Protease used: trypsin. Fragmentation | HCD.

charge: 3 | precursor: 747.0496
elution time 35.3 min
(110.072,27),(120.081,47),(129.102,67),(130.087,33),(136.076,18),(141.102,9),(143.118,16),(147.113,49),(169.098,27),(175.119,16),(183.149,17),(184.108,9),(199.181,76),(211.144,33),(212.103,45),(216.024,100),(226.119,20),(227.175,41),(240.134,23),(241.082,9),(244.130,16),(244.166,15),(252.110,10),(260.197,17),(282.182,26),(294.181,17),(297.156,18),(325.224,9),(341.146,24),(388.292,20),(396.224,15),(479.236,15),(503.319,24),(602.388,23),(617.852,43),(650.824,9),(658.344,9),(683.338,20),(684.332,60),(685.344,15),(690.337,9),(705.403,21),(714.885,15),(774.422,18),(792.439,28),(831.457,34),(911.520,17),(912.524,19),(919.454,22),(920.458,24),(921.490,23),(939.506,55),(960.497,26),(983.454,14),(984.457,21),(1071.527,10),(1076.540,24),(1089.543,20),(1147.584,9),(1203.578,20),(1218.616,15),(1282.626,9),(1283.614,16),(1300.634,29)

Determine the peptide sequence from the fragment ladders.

Precursor: m/z 747.0496; charge: 3+; neutral mass: 2238.127 Da.

Beginning at water plus a proton (19.018), read the y ions from the C-terminus:
y1 147.113: +128.095 = K
y2 260.197: +113.084 = L/I
y3 388.292: +128.095 = K
y4 503.319: +115.027 = D
y5 602.388: +99.069 = V
y7 831.457: +229.069 = maybe D + N; order not shown
y8 960.497: +129.040 = E
y9 1089.543: +129.046 = E
y10 1203.578: +114.035 = N
y11 1300.634: +97.056 = P
Step from the last y ion to MH+: 938.50 = a gap of unknown composition

b ladder (N-terminus first), start = proton (1.007):
b2 227.175: +226.168 = tentatively L/I + L/I
b(n) 705.403: +478.228 = a gap of unknown composition
b(n) 792.439: +87.036 = S
b(n) 939.506: +147.067 = F

What the steps support is [226.168][478.228]SFPNEE[229.069]VDKLK; they leave the rest open. L is written for L/I.

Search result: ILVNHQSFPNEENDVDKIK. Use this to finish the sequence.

226.168: IL, 226.168 by calculation
478.228: VNHQ, 478.229 by calculation
229.069: ND, 229.070 by calculation
Total: 2238.128 Da calculated, 2238.127 Da from the precursor.

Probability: 0.99
Explained peaks: 110.072 [immonium H] | 120.081 [immonium F] | 129.102 [y(1)-H2O+] | 130.087 [y(1)-NH3+] | 147.113 [y(1)+] | 184.108 [int(PN-CO)] | 199.181 [a(2)+] | 212.103 [int(PN)] | 227.175 [b(2)+] | 244.130 [int(DK)] | 252.110 [int(NH)] | 260.197 [y(2)+] | 341.146 [int(PNE)] | 388.292 [y(3)+] | 479.236 [int(VNHQ)] | 503.319 [y(4)+] | 602.388 [y(5)+] | 650.824 [y(11)++] | 705.403 [b(6)+] | 774.422 [b(7)-H2O+] | 792.439 [b(7)+] | 831.457 [y(7)+] | 921.490 [b(8)-H2O+] | 939.506 [b(8)+] | 960.497 [y(8)+] | 1071.527 [y(9)-H2O+] | 1089.543 [y(9)+] | 1203.578 [y(10)+] | 1282.626 [y(11)-H2O+] | 1283.614 [y(11)-NH3+] | 1300.634 [y(11)+]